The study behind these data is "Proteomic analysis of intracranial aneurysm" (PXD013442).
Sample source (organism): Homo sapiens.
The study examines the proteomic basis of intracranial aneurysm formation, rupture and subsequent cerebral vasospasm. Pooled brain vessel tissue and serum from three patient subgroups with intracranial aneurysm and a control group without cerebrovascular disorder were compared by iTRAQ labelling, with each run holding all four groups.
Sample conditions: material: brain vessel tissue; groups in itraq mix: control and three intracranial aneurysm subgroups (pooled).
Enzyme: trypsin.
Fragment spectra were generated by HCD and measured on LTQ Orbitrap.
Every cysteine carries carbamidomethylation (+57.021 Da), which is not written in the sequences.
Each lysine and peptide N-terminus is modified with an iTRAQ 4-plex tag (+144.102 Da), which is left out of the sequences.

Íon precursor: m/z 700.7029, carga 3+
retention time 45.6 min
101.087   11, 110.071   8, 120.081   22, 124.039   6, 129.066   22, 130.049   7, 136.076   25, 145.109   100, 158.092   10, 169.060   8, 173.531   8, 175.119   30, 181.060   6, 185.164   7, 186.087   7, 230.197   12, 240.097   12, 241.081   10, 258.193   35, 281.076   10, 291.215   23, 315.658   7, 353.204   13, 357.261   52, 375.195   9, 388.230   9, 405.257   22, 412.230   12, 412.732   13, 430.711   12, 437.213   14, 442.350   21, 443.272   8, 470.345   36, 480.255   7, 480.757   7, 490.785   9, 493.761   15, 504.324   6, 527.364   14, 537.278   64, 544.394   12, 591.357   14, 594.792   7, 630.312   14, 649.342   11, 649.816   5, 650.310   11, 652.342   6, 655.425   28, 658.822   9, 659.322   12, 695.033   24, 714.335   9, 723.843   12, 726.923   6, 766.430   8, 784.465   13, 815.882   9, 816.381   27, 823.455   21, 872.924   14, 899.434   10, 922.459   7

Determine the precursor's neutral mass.
M = (m/z − 1.00728) × 3 = 2099.087 Da.

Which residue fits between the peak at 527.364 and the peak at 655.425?
Here the gap is 128.061, a match for glutamine (Q) with its residue mass of 128.059.

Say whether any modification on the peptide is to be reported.
No modification to report.

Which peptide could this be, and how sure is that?
  IVLGQEQDSYGGKFDR (confidence 0.99)

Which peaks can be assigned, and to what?
y1	175.119
y3	437.213
y5	766.430
y6	823.455
y6^2	412.230
y7^2	493.761
y8^2	537.278
y9^2	594.792
y10^2	658.822
y13^2	815.882
b1	258.193
b2	357.261
b3	470.345
b4	527.364
b5	655.425
b6	784.465
y1-17	158.092
y10-18^2	649.816
y10-17^2	650.310
y11-18^2	714.335
a1	230.197
a3	442.350
parent-17^3	695.033
internal GQ	186.087
imm F	120.081
imm Y	136.076
whole tag	145.109
y10^2+i	659.322

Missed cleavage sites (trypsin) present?
1 altogether: after K13.

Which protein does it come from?
Serum amyloid P-component (APCS, P02743), residues 150 to 165.